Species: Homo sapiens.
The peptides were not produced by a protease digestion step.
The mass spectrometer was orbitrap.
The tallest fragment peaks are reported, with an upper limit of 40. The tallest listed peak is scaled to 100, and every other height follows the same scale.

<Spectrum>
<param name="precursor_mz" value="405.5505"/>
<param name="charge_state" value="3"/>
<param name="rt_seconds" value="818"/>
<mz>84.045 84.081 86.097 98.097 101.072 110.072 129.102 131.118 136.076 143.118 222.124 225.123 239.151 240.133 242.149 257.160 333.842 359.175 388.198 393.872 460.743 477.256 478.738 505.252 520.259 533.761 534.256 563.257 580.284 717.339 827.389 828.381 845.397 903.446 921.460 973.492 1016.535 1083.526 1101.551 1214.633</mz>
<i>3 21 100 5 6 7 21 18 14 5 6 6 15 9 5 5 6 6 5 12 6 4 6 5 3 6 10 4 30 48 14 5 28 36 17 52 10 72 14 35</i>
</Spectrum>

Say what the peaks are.
86.097 imm L/I; 973.492 y(7); 717.339 y(5); 1214.633 p; 580.284 y(4); 845.397 y(6); 84.081 imm K-NH3; 1101.551 y(8); 136.076 imm Y; 1016.535 b(8)-NH3; 110.072 imm H; 359.175 y(5)++; 478.738 y(7)-NH3++; 101.072 imm Q; 225.123 b(2)-NH3; 257.160 QK internal; 242.149 b(2); 563.257 y(4)-NH3; 84.045 imm Q-NH3

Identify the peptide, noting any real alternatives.
- LQKQHQRNY, probability 99%